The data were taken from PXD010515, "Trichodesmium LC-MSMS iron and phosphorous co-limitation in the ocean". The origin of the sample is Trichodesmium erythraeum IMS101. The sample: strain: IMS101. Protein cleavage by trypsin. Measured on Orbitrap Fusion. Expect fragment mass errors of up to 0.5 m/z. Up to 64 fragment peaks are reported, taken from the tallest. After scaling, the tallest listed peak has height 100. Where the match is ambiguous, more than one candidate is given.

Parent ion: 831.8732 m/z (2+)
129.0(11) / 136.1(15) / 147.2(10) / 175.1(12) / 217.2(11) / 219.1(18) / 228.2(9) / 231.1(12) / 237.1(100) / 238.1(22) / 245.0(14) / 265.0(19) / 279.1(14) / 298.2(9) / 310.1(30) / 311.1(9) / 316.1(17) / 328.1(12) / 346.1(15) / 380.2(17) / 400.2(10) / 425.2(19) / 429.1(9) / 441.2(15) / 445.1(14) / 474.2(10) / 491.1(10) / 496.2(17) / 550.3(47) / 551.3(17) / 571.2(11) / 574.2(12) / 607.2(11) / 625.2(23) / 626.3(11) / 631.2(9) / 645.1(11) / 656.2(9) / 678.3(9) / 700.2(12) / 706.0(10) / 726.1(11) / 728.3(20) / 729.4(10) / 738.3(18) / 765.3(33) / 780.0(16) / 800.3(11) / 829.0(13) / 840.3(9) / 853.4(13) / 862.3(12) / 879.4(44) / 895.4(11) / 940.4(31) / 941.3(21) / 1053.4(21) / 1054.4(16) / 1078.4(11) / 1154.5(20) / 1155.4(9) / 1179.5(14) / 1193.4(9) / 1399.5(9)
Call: TYDETLSDIEADYK (99%)
Modified residues: none
Formula: C72H107N15O30
Theoretical neutral mass: 1661.7308 Da
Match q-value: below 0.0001
Precursor neutral mass: 1661.732 Da
Order not fixed by the main ion series: T1-Y2
Marked peaks:
129.0(11) (y1-H2O) / 136.1(15) (immonium Y) / 147.2(10) (y1) / 175.1(12) (none) / 217.2(11) (none) / 219.1(18) (none) / 228.2(9) (none) / 231.1(12) (none) / 237.1(100) (a2) / 238.1(22) (none) / 245.0(14) (none) / 265.0(19) (b2) / 279.1(14) (none) / 298.2(9) (none) / 310.1(30) (y2) / 311.1(9) (none) / 316.1(17) (none) / 328.1(12) (none) / 346.1(15) (none) / 380.2(17) (b3) / 400.2(10) (none) / 425.2(19) (y3) / 429.1(9) (none) / 441.2(15) (none) / 445.1(14) (none) / 474.2(10) (none) / 491.1(10) (b4-H2O) / 496.2(17) (y4) / 550.3(47) (none) / 551.3(17) (none) / 571.2(11) (none) / 574.2(12) (none) / 607.2(11) (y5-H2O) / 625.2(23) (y5) / 626.3(11) (y5 iso1) / 631.2(9) (none) / 645.1(11) (none) / 656.2(9) (none) / 678.3(9) (none) / 700.2(12) (none) / 706.0(10) (none) / 726.1(11) (none) / 728.3(20) (none) / 729.4(10) (none) / 738.3(18) (y6) / 765.3(33) (none) / 780.0(16) (none) / 800.3(11) (none) / 829.0(13) (none) / 840.3(9) (none) / 853.4(13) (y7) / 862.3(12) (none) / 879.4(44) (none) / 895.4(11) (none) / 940.4(31) (y8) / 941.3(21) (y8 iso1) / 1053.4(21) (y9) / 1054.4(16) (y9 iso1) / 1078.4(11) (none) / 1154.5(20) (y10) / 1155.4(9) (y10 iso1) / 1179.5(14) (none) / 1193.4(9) (none) / 1399.5(9) (none)